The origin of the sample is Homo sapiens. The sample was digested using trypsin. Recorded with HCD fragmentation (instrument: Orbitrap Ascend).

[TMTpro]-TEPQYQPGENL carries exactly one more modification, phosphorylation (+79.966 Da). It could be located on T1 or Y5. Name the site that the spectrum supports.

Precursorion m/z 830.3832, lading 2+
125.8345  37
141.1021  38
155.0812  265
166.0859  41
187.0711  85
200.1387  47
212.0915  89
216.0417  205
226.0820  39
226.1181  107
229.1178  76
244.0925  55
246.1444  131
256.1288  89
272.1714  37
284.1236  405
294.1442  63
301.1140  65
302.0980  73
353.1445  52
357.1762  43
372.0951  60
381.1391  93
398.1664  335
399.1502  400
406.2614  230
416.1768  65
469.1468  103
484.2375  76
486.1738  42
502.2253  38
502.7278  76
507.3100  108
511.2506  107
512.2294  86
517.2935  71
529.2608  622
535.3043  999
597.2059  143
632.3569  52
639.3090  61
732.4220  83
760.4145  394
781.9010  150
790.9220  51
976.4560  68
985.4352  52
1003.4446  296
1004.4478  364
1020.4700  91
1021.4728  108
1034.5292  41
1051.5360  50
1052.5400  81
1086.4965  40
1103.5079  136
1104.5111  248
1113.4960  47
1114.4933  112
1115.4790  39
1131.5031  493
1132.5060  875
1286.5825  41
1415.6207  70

The modification must be on Y5, not on T1, to fit b1 at 406.2614, b2 at 535.3043 and b4 at 760.4145. The site of modification is Y5; the peptide is [TMTpro]-TEPQY[Phospho]QPGENL.

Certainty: 0.99
Peak annotations: internal PG at 155.0812, internal GE at 187.0711, Imm-Y(ph) at 216.0417, internal EN-H2O at 226.0820, internal PQ at 226.1181, y2-NH3 at 229.1178, internal EN at 244.0925, y2 at 246.1444, internal PGE at 284.1236, internal GEN at 301.1140, y3-H2O at 357.1762, internal QY[Phospho] at 372.0951, internal PGEN at 398.1664, b1 at 406.2614, internal PQY[Phospho] at 469.1468, a2 at 507.3100, y5-H2O at 511.2506, y5-NH3 at 512.2294, b2-H2O at 517.2935, y5 at 529.2608, b2 at 535.3043, internal PQY[Phospho]Q at 597.2059, b3 at 632.3569, y6-H2O at 639.3090, a4 at 732.4220, b4 at 760.4145, b5-H2O at 985.4352, b5 at 1003.4446, b5 iso1 at 1004.4478, a6 at 1103.5079, b6-H2O at 1113.4960, b6 at 1131.5031